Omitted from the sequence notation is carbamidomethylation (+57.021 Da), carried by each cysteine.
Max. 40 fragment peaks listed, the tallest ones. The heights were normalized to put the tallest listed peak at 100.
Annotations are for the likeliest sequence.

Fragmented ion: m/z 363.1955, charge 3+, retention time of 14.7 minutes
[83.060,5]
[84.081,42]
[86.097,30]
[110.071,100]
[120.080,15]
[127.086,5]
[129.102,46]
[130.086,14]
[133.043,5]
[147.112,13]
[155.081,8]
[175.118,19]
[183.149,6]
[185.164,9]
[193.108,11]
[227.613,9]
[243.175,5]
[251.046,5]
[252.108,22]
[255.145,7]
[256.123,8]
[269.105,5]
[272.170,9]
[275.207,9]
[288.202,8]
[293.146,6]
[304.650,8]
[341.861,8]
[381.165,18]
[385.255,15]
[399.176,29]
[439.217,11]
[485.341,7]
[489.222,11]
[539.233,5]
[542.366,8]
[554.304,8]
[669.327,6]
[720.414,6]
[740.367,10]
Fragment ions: y1 = 147.11; y2 = 275.21; y4 = 485.34; y4^2+ = 243.18; y5 = 542.37; b2 = 252.11; b3 = 399.18; y1-H2O = 129.10; y1-NH3 = 130.09; b3-H2O = 381.17; b5-CH4SO = 539.23; p-CH4SO^3+ = 341.86; GP-CO internal = 127.09; GP internal = 155.08; imm K-NH3 = 84.08; imm L/I = 86.10; imm H = 110.07; imm F = 120.08
Likeliest peptide: HNFM[Oxidation]GPLKK, firm
PTMs: oxidation on M4
Molecular formula: C49H78N14O12S
Monoisotopic mass: 1086.5644 Da
Explained intensity: 67%
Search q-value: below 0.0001
Protein's organism: Mytilus edulis
Observed mass: 1086.565 Da
Order not shown by the fragments: H1-N2, P6-L7

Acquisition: Species sampled: Mytilus edulis. The study tests how isolated mitochondria of the blue mussel respond to acute hypoxia-reoxygenation stress (10 min anoxia then 15 min reoxygenation) compared with normoxic controls. Enriched mitochondrial phosphoproteins were analysed by label-free LC-MS/MS in five biological replicates per condition. Recorded for this sample: material: digestive gland mitochondria; extract: phosphoprotein enrichment; treatment: hypoxia-reoxygenation (10 min anoxia, 15 min reoxygenation). Proteolysis: trypsin. Measured on Q Exactive.